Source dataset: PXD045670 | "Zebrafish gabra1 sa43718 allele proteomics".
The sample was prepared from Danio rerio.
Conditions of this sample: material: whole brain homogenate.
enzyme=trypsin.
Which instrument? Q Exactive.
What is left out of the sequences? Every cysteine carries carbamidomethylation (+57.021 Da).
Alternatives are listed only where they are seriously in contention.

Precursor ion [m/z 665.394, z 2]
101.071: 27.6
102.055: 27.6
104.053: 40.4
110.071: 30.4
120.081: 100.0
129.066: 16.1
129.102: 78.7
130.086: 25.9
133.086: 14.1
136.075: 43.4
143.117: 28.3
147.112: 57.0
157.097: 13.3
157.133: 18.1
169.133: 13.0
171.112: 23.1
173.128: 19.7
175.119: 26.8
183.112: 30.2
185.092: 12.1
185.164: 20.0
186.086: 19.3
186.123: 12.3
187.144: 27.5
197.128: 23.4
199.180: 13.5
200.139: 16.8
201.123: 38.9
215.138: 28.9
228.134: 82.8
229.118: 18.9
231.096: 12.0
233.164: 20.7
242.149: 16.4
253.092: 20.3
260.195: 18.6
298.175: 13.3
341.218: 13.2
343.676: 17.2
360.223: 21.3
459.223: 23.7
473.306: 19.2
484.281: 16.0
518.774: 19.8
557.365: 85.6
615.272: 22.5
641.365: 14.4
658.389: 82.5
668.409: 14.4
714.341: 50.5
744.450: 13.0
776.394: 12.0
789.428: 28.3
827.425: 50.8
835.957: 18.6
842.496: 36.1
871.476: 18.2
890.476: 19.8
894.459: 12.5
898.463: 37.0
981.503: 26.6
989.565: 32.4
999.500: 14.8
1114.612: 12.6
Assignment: GAVLFGLDPSIIK (very high, 99%)
Modifications: none; Formula: C63H104N14O17; Intensity explained: 39%; Source protein: Heat shock 70 kDa protein 12A isoform X1 (hspa12a, A0AC58HNR1); Location: 515-527; Species: Danio rerio; Residues whose order the peaks leave open: G1-A2, G6-L7, P9-I11
Explained peaks:
* 147.112 = y1
* 260.195 = y2
* 557.365 = y5
* 842.496 = y8
* 989.565 = y9
* 129.066 = b2
* 228.134 = b3
* 341.218 = b4
* 658.389 = b7
* 129.102 = y1-H2O
* 130.086 = y1-NH3
* 101.071 = a2
* 200.139 = a3
* 298.175 = PSI internal
* 120.081 = immonium F